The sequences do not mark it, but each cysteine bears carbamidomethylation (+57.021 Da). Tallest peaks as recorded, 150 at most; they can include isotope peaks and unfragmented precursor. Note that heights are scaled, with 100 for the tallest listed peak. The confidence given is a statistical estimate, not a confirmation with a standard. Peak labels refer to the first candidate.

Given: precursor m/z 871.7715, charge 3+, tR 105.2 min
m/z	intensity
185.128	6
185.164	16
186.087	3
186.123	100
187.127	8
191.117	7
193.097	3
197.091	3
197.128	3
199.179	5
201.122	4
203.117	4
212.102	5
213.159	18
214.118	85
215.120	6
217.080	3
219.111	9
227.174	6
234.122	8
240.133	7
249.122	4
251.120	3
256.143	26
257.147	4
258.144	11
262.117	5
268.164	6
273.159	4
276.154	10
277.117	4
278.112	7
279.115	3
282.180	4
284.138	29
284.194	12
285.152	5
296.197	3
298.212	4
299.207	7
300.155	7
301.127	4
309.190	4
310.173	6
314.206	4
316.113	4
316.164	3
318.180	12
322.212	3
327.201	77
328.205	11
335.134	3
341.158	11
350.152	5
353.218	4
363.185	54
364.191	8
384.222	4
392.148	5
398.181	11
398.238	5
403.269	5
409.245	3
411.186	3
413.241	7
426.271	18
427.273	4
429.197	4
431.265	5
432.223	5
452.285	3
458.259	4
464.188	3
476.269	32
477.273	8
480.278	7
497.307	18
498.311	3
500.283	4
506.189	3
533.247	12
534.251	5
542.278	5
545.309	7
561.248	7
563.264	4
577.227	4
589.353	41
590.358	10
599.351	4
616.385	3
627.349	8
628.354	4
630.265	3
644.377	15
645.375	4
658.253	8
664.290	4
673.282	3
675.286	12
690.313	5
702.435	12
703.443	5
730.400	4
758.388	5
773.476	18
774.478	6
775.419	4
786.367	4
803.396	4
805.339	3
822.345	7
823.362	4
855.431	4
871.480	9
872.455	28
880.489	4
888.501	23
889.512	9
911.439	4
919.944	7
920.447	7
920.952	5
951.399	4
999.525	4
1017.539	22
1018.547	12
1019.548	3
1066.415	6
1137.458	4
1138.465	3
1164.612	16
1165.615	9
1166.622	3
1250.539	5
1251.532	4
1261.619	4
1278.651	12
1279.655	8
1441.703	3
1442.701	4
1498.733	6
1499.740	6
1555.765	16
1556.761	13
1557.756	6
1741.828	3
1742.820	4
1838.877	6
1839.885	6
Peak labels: y2 (276.154), y3 (363.185), y4 (476.269), y5 (589.353), y6 (702.435), y7 (773.476), y8 (888.501), y9 (1017.539), y10 (1164.612), y11 (1278.651), y12 (1441.703), y13 (1498.733), y14 (1555.765), y15 (1741.828), y16 (1838.877), y16^2 (919.944), b2 (214.118), b3 (327.201), b4 (426.271), b5 (497.307), b6 (644.377), b7 (775.419), y2-H2O (258.144), y4-H2O (458.259), y9-H2O (999.525), y11-NH3 (1261.619), y16-NH3^2 (911.439), b2-NH3 (197.091), b3-H2O (309.190), b3-NH3 (310.173), b4-NH3 (409.245), b5-NH3 (480.278), b6-NH3 (627.349), b7-NH3 (758.388), b8-NH3 (855.431), a2 (186.123), a3 (299.207), internal AI (185.128), internal VL-CO (185.164), internal AF-CO (191.117), internal IL-CO (199.179), internal LS (201.122), internal VL (213.159), internal SE (217.080), internal AF (219.111), internal IL (227.174), internal NF-CO (234.122), internal FE-CO (249.122), internal FM-CO (251.120), internal PW-CO (256.143), internal NF (262.117), internal FE (277.117), internal YN (278.112), internal FM (279.115), internal PW (284.138), internal LVA (284.194), internal LLS-H2O (296.197), internal AIL (298.212), internal DAI (300.155), internal WGG (301.127), internal LLS (314.206), internal EDA (316.113), internal VAF (318.180), internal GYN (335.134), internal PWG (341.158), internal AFM (350.152), internal PWGG (398.181), internal DAIL (413.241), internal EDAI (429.197), internal LVAF (431.265), internal WGGY (464.188), internal NFED (506.189), internal PWGGYN (675.286), a2 isotope (187.127), b2 isotope (215.120), internal PW-CO isotope (257.147), b3 isotope (328.205), y3 isotope (364.191), b4 isotope (427.273), y4 isotope (477.273), b5 isotope (498.311), y5 isotope (590.358), b6-NH3 isotope (628.354), b6 isotope (645.375), y6 isotope (703.443), y7 isotope (774.478), y8 isotope (889.512), y16^2 isotope (920.447), y16^2 2nd isotope (920.952), y9 isotope (1018.547), y9 2nd isotope (1019.548), y10 isotope (1165.615), y10 2nd isotope (1166.622), y11 isotope (1279.655), y12 isotope (1442.701), y13 isotope (1499.740), y14 isotope (1556.761), y14 2nd isotope (1557.756), y15 isotope (1742.820), y16 isotope (1839.885)
Peptide: NVLVAFMPWGGYNFEDAILLSEK
Certainty: 0.99
PTMs: none | From protein: DNA-directed RNA polymerase subunit beta (rpoB, A0A0K2GAJ6) | Protein positions: 807-829 | Species: Nitrospira moscoviensis | Observed mass: 2612.293 Da

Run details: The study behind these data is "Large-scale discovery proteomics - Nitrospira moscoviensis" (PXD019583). organism=Nitrospira moscoviensis. Sample conditions: run type: fraction series; strain: M-1; genome: NZ_CP011801.1; material: cells; medium: NOB mineral salts medium with nitrite; setting: membrane bioreactor, steady state; extract: soluble protein fraction, high pH reversed-phase fractionated; fraction: high pH fraction 8. The peptides come from proteins digested with trypsin. The instrument was Q Exactive.